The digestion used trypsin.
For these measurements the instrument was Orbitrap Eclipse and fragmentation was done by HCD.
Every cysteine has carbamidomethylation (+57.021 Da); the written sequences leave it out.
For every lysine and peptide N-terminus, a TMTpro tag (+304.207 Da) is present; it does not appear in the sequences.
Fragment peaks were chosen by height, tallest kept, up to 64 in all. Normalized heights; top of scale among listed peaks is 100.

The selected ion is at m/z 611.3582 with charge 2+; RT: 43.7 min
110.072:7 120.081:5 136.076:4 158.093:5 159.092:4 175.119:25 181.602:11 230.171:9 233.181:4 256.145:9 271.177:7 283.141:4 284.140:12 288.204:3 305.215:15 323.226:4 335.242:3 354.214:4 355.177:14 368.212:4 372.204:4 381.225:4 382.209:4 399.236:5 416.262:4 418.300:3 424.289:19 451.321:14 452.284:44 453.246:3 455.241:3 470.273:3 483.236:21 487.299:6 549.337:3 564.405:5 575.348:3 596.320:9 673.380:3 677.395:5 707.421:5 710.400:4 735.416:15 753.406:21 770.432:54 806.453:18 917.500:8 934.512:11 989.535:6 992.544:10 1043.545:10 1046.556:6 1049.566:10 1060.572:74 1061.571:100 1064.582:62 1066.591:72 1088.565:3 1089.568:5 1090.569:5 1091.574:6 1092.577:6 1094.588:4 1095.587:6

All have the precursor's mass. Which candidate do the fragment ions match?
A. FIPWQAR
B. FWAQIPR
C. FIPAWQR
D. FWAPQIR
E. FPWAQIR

E
A count of matched b and y ions gives 3 for A, 3 for B, 3 for C, 7 for D and 11 for E.

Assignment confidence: 0.99
Peak identities: imm(F) at 120.081, y1-NH3 at 158.093, imm(W) at 159.092, y1 at 175.119, y2-NH3 at 271.177, y2 at 288.204, tag ion at 305.215, internal-PWA at 355.177, y3-NH3 at 399.236, y3 at 416.262, a1 at 424.289, b1 at 452.284, y4-NH3 at 470.273, internal-PWAQ at 483.236, y4 at 487.299, b2 at 549.337, internal-PWAQI at 596.320, y5 at 673.380, a3 at 707.421, b3 at 735.416, y6-NH3 at 753.406, y6 at 770.432, b4 at 806.453, b5 at 934.512